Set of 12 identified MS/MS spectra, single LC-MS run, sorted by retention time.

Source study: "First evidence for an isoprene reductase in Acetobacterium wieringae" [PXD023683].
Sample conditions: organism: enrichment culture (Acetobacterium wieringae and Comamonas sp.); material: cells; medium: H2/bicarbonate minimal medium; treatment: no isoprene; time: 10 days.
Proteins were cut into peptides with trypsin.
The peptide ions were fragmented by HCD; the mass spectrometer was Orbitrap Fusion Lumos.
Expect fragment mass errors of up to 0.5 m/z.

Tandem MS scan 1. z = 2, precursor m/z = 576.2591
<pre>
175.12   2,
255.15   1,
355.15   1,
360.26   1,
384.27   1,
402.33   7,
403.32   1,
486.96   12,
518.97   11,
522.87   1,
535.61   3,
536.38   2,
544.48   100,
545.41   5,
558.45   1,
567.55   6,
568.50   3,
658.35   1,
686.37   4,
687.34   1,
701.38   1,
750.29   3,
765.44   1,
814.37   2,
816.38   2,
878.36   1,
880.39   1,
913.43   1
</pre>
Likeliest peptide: DRDTM(ox)DQVR
How sure: 90%
Mods: oxidation on M5
Interpreted peaks:
y8²⁺	518.97
y3	402.33
b6	750.29
y1	175.12
b7	878.36
y3 iso1	403.32
b2-NH3	255.15

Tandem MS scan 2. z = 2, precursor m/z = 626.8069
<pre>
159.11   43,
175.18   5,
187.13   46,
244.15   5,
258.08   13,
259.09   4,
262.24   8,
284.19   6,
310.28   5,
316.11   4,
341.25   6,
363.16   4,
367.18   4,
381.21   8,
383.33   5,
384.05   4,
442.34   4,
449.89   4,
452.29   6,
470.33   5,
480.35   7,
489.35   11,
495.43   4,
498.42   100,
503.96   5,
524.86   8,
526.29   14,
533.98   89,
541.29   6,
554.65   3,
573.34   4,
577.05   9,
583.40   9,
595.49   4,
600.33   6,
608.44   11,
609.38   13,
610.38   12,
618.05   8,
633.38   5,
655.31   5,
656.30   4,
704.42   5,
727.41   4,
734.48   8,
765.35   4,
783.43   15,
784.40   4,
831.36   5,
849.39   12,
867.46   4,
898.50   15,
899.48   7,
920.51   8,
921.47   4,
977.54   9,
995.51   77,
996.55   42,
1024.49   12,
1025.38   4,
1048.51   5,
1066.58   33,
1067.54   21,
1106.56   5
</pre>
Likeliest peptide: SVAPDKEYTDK
How sure: 99%
Mods: none
Interpreted peaks:
y8²⁺	498.42
y9²⁺	533.98
y8	995.51
b2	187.13
a2	159.11
y8 iso1	996.55
y9	1066.58
y9 iso1	1067.54
y7	898.50
y6	783.43
y4	526.29
b3	258.08
y8-H2O²⁺	489.35
y8-H2O	977.54
y10²⁺	583.40
precursor-H2O²⁺	618.05
y2	262.24
y7 iso1	899.48
b5-H2O	452.29
y9-H2O	1048.51
y2-H2O	244.15
b10	1106.56
y5	655.31
b5	470.33
b7	727.41
y6-H2O	765.35
y7²⁺	449.89
y3	363.16
y6 iso1	784.40

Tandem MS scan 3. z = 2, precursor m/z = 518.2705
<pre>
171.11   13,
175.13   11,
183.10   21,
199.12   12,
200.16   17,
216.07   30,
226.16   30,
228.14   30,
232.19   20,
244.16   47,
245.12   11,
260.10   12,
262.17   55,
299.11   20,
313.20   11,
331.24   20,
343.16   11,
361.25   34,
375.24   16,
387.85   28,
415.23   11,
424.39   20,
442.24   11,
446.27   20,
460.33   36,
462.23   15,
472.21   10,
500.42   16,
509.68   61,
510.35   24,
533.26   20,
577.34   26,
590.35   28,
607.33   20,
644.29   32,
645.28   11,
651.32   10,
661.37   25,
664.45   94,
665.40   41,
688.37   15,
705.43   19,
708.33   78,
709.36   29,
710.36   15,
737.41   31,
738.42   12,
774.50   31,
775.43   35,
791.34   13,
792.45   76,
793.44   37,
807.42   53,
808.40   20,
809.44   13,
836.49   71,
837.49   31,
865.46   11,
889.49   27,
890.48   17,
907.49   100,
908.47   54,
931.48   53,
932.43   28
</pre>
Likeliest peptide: KAMQMAIDK
How sure: 99%
Mods: none
Interpreted peaks:
y8	907.49
y7	836.49
precursor-H2O²⁺	509.68
y2	262.17
y8 iso1	908.47
b7	774.50
y7 iso1	837.49
b5	590.35
b8	889.49
y5	577.34
b6	661.37
b2-NH3	183.10
y4	446.27
b3	331.24
y6	705.43
b8 iso1	890.48
b2	200.16
y3	375.24
y6-NH3	688.37
b4-NH3	442.24
b3-H2O	313.20

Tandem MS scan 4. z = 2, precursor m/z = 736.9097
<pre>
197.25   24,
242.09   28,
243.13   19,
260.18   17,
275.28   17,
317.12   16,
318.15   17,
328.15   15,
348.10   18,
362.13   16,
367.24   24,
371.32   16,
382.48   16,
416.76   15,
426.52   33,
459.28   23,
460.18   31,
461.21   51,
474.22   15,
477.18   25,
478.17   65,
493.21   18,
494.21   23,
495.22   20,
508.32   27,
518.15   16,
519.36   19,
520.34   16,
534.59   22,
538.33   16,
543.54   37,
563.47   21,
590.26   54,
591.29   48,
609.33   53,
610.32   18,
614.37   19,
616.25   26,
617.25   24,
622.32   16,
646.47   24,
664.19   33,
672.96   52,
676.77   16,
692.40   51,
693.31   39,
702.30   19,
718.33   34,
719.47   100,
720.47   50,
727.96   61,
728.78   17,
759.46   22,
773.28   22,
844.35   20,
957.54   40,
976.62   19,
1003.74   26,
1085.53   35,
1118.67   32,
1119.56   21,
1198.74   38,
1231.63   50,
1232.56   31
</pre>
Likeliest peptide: KILDEDHYALKK
How sure: 99%
Mods: none
Interpreted peaks:
precursor-H2O²⁺	727.96
y11²⁺	672.96
y10	1231.63
b10	1198.74
b9²⁺	543.54
b9	1085.53
y9	1118.67
y10 iso1	1232.56
b2	242.09
y10²⁺	616.25
y8	1003.74
y4	459.28
y6	759.46
y9 iso1	1119.56
y2	275.28
y5	622.32

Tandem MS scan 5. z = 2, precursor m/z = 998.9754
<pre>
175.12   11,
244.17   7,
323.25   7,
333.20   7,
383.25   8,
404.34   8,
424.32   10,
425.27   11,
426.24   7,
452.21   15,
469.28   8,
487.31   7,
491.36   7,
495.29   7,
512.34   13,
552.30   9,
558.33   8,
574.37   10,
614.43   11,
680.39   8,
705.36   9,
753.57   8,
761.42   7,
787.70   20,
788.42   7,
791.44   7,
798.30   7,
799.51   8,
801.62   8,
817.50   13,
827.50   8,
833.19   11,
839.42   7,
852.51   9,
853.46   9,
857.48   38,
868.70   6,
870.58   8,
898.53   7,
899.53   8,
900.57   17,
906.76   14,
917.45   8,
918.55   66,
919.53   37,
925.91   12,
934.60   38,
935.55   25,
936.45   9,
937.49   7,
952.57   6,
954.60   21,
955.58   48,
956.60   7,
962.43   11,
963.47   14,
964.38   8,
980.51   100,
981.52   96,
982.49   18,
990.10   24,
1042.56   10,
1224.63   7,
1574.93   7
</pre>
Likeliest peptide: GQHEIDFKHDDALSAADK
How sure: 99%
Mods: none
Interpreted peaks:
b8	955.58
precursor-H2O²⁺	990.10
b4	452.21
y16²⁺	906.76
b17²⁺	925.91
b15²⁺	833.19
y10	1042.56
a4	424.32
b6	680.39
b7	827.50
y4	404.34
a7	799.51
y5	491.36
y3	333.20
b3	323.25
y2-H2O	244.17
b8 iso1	956.60
b16²⁺	868.70

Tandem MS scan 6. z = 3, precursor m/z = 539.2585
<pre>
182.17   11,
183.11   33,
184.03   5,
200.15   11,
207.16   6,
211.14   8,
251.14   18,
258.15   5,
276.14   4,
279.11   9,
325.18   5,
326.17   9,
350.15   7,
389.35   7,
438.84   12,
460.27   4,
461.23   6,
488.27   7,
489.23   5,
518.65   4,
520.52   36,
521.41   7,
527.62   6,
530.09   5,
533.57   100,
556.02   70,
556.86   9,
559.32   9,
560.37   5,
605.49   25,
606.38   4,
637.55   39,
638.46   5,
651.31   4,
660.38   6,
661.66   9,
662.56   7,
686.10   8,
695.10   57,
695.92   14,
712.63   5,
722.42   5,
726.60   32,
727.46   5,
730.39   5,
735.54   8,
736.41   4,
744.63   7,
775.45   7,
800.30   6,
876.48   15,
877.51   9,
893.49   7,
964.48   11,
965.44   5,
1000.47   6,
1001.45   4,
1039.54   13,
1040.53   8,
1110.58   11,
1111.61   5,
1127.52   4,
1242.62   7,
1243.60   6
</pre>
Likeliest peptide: QVDYAYTDRDLEK
How sure: 99%
Mods: none
Interpreted peaks:
precursor-H2O³⁺	533.57
y9²⁺	556.02
y11²⁺	695.10
y10²⁺	637.55
y8²⁺	520.52
b12-H2O²⁺	726.60
b10-H2O²⁺	605.49
y7	876.48
y8	1039.54
y7²⁺	438.84
a2	200.15
y9	1110.58
y7 iso1	877.51
b3-NH3	326.17
b5-H2O	559.32
y11-H2O²⁺	686.10
y8 iso1	1040.53
b2-NH3	211.14
y3	389.35
b4-H2O	488.27
y12²⁺	744.63
y6	775.45
y5	660.38
y2-H2O	258.15
y9 iso1	1111.61
b3-H2O	325.18
b6-H2O	722.42
y2	276.14

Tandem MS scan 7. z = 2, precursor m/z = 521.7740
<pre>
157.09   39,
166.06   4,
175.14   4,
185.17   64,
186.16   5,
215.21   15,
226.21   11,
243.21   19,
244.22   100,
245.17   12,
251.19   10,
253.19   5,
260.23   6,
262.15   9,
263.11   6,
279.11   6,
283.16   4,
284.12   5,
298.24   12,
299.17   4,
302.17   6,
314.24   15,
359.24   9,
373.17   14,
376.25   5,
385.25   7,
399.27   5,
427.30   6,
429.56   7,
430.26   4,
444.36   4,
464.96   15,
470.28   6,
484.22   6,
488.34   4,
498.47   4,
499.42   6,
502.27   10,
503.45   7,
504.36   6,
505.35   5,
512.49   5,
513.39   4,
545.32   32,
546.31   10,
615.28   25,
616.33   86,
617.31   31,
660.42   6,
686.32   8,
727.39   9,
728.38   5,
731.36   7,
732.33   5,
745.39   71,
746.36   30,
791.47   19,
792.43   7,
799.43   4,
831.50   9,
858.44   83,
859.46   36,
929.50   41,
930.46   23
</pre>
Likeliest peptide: LALEAGEDPK
How sure: 99%
Mods: none
Interpreted peaks:
y2	244.22
y6	616.33
y8	858.44
y7	745.39
b2	185.17
y9	929.50
a2	157.09
y8 iso1	859.46
y5	545.32
y6 iso1	617.31
y7 iso1	746.36
y9 iso1	930.46
y7²⁺	373.17
b3	298.24
y2-H2O	226.21
y5 iso1	546.31
y7-H2O	727.39
y3	359.24
b4	427.30
a4	399.27
b5	498.47
y4	488.34
b8	799.43

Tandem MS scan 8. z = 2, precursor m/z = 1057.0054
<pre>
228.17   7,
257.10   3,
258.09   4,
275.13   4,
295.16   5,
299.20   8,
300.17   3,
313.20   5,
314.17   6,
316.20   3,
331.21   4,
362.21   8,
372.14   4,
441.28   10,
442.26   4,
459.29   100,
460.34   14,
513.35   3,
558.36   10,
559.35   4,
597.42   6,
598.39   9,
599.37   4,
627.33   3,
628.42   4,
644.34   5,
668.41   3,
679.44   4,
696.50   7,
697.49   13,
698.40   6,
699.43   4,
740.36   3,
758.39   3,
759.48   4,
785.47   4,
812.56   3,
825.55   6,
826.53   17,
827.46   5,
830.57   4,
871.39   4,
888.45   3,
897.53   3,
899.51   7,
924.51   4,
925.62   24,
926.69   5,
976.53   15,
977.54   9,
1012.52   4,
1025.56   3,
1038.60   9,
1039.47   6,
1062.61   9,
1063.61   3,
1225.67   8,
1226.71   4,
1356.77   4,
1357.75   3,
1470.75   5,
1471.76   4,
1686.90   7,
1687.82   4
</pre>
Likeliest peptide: INAQSENMYYNNLVPSQK
How sure: 99%
Mods: none
Interpreted peaks:
y4	459.29
y4 iso1	460.34
y4-H2O	441.28
y5	558.36
y9	1062.61
b3	299.20
y10	1225.67
y3	362.21
b2	228.17
y8	899.51
y14	1686.90
y12	1470.75
y7	785.47
y12 iso1	1471.76
y2	275.13
y5 iso1	559.35
y2-NH3	258.09
y10 iso1	1226.71
b8-NH3	871.39
y14 iso1	1687.82
y11	1356.77
y2-H2O	257.10
b7-NH3	740.36
y9 iso1	1063.61
b8	888.45
y11 iso1	1357.75

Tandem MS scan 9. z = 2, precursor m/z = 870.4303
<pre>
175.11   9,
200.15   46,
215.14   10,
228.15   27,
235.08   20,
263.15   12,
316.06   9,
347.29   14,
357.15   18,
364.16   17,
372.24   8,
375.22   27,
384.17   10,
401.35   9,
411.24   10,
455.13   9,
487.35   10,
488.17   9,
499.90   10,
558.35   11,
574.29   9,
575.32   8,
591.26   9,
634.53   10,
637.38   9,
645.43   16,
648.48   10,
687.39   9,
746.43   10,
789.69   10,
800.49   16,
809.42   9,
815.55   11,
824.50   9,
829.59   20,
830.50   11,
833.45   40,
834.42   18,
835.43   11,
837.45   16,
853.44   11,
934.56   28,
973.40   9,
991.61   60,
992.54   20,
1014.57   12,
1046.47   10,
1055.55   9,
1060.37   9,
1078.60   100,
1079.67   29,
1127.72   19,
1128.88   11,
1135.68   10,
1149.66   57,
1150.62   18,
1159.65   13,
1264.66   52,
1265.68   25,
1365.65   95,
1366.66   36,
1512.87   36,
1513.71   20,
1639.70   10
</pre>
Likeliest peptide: NLFTDASGTSTANLTAR
How sure: 99%
Mods: none
Interpreted peaks:
y11	1078.60
y14	1365.65
y10	991.61
y12	1149.66
y13	1264.66
a2	200.15
y8	833.45
y15	1512.87
y14 iso1	1366.66
y11 iso1	1079.67
y9	934.56
b3	375.22
b2	228.15
y13 iso1	1265.68
y10 iso1	992.54
y15 iso1	1513.71
b3-H2O	357.15
y8 iso1	834.42
y12 iso1	1150.62
y6	645.43
y3 or a3	347.29
y7	746.43
b5	591.26
y1	175.11
b5-NH3 or y5	574.29

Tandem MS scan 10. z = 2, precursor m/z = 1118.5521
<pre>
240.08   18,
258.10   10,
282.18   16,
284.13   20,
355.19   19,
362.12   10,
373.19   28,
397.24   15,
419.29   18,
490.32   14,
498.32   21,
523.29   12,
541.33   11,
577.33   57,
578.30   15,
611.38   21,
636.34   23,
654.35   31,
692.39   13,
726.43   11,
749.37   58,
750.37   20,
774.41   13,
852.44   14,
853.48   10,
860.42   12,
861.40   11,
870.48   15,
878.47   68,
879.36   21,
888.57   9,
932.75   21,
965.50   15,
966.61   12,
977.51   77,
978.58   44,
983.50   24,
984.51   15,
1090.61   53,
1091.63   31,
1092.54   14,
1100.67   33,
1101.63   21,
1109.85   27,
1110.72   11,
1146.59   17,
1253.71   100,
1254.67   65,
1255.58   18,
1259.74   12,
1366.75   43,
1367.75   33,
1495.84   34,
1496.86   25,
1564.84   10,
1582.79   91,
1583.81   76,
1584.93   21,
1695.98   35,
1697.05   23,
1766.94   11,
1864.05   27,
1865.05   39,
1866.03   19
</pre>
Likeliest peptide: EKDPALSEIYIVEGDSAGGSAK
How sure: 99%
Mods: none
Interpreted peaks:
y13	1253.71
y16	1582.79
y11	977.51
y16 iso1	1583.81
y10	878.47
y13 iso1	1254.67
y9	749.37
y7	577.33
y12	1090.61
y11 iso1	978.58
y14	1366.75
y17	1695.98
y15	1495.84
y14 iso1	1367.75
b6	654.35
y12 iso1	1091.63
b3	373.19
precursor-H2O²⁺	1109.85
y19	1864.05
y15 iso1	1496.86
b9	983.50
b6-H2O	636.34
y17 iso1	1697.05
y19²⁺	932.75
y10 iso1	879.36
y9 iso1	750.37
b3-H2O	355.19
y5	419.29
b2-H2O	240.08
b10	1146.59
b8	870.48
b9-H2O	965.50
y7 iso1	578.30
b9 iso1	984.51
y6	490.32
b8-H2O	852.44
y8	692.39
y10-H2O	860.42
b11	1259.74
b5-H2O	523.29
y18	1766.94
b5	541.33
b2	258.10
y16-H2O	1564.84
y4	362.12

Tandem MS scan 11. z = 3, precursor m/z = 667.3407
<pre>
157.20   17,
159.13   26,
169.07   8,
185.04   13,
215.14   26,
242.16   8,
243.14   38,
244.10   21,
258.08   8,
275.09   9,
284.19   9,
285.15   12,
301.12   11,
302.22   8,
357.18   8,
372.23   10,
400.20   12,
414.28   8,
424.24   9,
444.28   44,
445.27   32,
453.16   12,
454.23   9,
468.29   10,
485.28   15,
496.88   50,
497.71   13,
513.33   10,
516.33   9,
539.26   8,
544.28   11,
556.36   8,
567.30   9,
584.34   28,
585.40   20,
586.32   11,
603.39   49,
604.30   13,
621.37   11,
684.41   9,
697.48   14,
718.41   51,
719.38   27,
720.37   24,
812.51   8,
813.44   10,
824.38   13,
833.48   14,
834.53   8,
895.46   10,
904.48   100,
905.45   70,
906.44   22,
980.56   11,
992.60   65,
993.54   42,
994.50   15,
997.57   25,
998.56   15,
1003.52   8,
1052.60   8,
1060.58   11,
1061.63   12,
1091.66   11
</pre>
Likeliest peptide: ALDQGVIDQGVWDSAGLQK
How sure: 99%
Mods: none
Interpreted peaks:
y8	904.48
y8 iso1	905.45
y7	718.41
y6	603.39
b5²⁺	243.14
y4	445.27
b6	584.34
y7 iso1	719.38
immonium W	159.13
b10	997.57
a2	157.20
b10 iso1	998.56
b5	485.28
b7	697.48
y6 iso1	604.30
b2	185.04
y10	1060.58
b5-NH3	468.29
y2	275.09
y5	516.33
b6-NH3	567.30
y9	1003.52
a6	556.36
y2-NH3	258.08
b8	812.51

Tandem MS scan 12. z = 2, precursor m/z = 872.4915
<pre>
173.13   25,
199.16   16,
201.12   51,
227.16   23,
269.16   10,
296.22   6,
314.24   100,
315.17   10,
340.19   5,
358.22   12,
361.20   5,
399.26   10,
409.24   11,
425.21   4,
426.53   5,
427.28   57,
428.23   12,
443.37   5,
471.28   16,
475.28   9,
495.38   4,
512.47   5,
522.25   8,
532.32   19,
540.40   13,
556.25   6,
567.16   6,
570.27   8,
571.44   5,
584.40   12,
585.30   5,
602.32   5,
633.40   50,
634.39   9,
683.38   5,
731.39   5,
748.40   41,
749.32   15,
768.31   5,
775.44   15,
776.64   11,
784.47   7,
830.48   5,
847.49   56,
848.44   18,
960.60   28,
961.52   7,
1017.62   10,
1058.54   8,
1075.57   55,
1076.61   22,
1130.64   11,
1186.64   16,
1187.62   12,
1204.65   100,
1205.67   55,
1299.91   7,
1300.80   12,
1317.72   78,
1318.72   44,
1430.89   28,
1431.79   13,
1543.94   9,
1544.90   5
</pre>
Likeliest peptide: SILLIEDIVDTGNTLK
How sure: 99%
Mods: none
Interpreted peaks:
y11	1204.65
b3	314.24
y12	1317.72
b4	427.28
y8	847.49
y10	1075.57
y11 iso1	1205.67
b2	201.12
y6	633.40
y12 iso1	1318.72
y7	748.40
y13	1430.89
y9	960.60
a2	173.13
y10 iso1	1076.61
y5	532.32
y8 iso1	848.44
y11-H2O	1186.64
y7 iso1	749.32
y13 iso1	1431.79
b5	540.40
b4 iso1	428.23
b4-H2O	409.24
a4	399.26
y14	1543.94
y6 iso1	634.39
y4	475.28
b5-H2O	522.25
y10-NH3	1058.54
y9 iso1	961.52
b7	784.47
b3-H2O	296.22
y7-NH3	731.39
y3	361.20
y14 iso1	1544.90
y8-NH3	830.48
a5	512.47